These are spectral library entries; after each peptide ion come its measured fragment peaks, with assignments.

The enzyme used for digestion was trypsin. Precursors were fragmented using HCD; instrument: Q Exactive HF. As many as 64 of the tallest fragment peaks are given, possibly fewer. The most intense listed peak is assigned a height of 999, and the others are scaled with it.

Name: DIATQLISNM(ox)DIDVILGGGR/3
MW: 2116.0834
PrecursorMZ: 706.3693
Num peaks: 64
175.118 37 y1
187.107 58
199.179 55
201.123 493 a2
229.117 292 b2
230.116 74
242.149 34 internal QL
262.086 40 internal NM(ox)
263.069 55 internal M(ox)D
283.138 43 internal ATQ-H2O
289.161 118 y3
300.154 152 b3
301.150 69 internal ATQ
329.155 70 y4-NH3
343.197 48 internal TQL
346.182 845 y4
349.114 36 internal SNM(ox)
377.108 42 internal NM(ox)D
383.189 54 b4-H2O
401.202 88 b4
414.231 97 internal IATQ
447.117 68
459.266 819 y5
462.198 40 internal ISNM(ox)
464.143 200 internal SNM(ox)D
491.181 59 internal M(ox)DID
511.249 96 b5-H2O
512.245 35
527.315 77
529.260 113 b5
549.229 46
560.200 37
572.350 727 y6
577.227 104
584.737 42
607.307 40
624.330 60 b6-H2O
625.323 74 b6-NH3
642.343 340 b6
671.415 327 y7
680.371 41
690.312 44
692.253 159
711.400 47
737.419 111 b7-H2O
738.413 62
755.430 205 b7
756.424 64
786.281 44
786.444 999 y8
791.318 57
805.339 64
899.531 149 y9
904.410 39
918.416 37
1014.557 213 y10
1017.489 45
1103.529 44 b10
1161.575 42
1218.554 62 b11
1362.665 100 y13
1363.652 69
1446.668 42 b13
1447.667 56 b13 13C
Confidence: very high